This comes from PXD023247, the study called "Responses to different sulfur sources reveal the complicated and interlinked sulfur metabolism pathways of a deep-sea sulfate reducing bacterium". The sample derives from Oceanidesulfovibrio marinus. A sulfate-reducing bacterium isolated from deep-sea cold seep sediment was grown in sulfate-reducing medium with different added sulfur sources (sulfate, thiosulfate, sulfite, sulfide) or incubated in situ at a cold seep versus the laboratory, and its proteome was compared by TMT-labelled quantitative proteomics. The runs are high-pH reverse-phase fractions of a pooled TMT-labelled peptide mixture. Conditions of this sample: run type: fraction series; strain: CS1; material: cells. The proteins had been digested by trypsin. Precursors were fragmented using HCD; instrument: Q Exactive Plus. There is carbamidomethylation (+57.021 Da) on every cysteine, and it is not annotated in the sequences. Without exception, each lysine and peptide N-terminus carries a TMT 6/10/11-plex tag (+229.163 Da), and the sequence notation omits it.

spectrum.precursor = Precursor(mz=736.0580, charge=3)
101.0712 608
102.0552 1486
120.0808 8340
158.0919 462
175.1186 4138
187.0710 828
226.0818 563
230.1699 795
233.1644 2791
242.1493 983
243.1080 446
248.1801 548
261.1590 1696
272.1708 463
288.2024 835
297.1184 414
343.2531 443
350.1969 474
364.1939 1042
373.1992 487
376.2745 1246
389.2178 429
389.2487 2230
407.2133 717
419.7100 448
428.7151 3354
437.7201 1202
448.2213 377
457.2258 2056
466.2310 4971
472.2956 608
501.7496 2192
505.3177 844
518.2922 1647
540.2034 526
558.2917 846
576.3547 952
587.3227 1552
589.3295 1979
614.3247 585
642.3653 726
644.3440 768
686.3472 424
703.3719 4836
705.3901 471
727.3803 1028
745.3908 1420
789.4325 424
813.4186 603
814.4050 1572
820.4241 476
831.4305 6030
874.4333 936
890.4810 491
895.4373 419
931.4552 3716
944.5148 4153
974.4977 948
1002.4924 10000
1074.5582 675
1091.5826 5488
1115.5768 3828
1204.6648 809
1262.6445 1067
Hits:
1) LEDGTEGAIFLQNAETIR, 0.99
Modified residues: only the fixed ones | Formula: C93[13C]4H157N24[15N]O33 | Error: +1.9 ppm | Bonds covered: 17 of 17 | Order not fixed by the main ion series: none
Fragment annotation:
175.1186  y1+ +R
288.2024  y2+ +I
389.2487  y3+ +T
518.2922  y4+ +E
589.3295  y5+ +A
703.3719  y6+ +N
831.4305  y7+ +Q
944.5148  y8+ +L
1091.5826  y9+ +F
1204.6648  y10+ +I
343.2531  b1+ +L
472.2956  b2+ +E
587.3227  b3+ +D
644.3440  b4+ +G
745.3908  b5+ +T
874.4333  b6+ +E
931.4552  b7+ +G
1002.4924  b8+ +A
1115.5768  b9+ +I
1262.6445  b10+ +F
158.0919  y1-NH3+
686.3472  y6-NH3+
813.4186  y7-H2O+
814.4050  y7-NH3+
407.2133  y7-H2O++
1074.5582  y9-NH3+
727.3803  b5-H2O+
974.4977  a8+
187.0710  int. EG
233.1644  int. IF-CO
242.1493  int. LQ
243.1080  int. QN
261.1590  int. IF
389.2178  int. FLQ
101.0712  immonium Q
102.0552  immonium E
120.0808  immonium F
230.1699  whole tag
Likely interfering peptide: SPIDFTFDSM(+15.99)DEAEK/3 at m/z 736.03, with y1+ 376.2745, y2+ 505.3177, y3+ 576.3547, b4+ 642.3653, b5+ 789.4325, y5+ 820.4241, b6+ 890.4810